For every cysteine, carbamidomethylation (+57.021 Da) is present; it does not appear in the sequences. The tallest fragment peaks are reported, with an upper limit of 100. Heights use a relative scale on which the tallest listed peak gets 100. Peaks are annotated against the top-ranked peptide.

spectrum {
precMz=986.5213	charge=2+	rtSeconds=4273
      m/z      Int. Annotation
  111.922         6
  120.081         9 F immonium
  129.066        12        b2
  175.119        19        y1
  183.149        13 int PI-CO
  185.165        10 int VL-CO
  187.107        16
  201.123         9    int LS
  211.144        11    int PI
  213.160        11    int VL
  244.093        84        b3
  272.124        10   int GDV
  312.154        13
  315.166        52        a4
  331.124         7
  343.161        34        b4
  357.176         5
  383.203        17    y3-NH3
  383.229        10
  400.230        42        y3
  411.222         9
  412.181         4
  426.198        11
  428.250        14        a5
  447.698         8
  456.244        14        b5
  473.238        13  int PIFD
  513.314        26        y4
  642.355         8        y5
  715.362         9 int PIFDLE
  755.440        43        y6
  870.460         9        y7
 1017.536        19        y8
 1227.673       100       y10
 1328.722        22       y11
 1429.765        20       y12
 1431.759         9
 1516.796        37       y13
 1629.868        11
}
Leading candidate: AGDVLSTTPIFDLELPQR [0.99]
PTMs: none
Chemical formula: C88H142N22O29
Monoisotopic mass: 1971.0313 Da
Mass error: -1.7 ppm
Share of listed intensity explained: 86%
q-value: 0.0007
Measured neutral mass: 1971.028 Da
Peptide ends: one end was not made by the enzyme

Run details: The sample was sourced from Synechococcus elongatus PCC 7942 = FACHB-805. The study examines how thylakoid membranes and photosynthetic complexes are formed in the cyanobacterium Synechococcus elongatus PCC 7942. Thylakoid biogenesis was modulated by light: cultures were grown 14 days under growth light or high light, then the high-light culture was moved to low light for 5 days. Thylakoid membrane proteomes were compared across these stages by label-free quantification. Sample conditions: strain: PCC 7942; material: isolated thylakoid membranes; genotype: wild type; medium: BG11; treatment: growth light (40 µmol photons m-2 s-1); time: 14 days. Peptides were generated by digestion with trypsin. The data come from Q Exactive.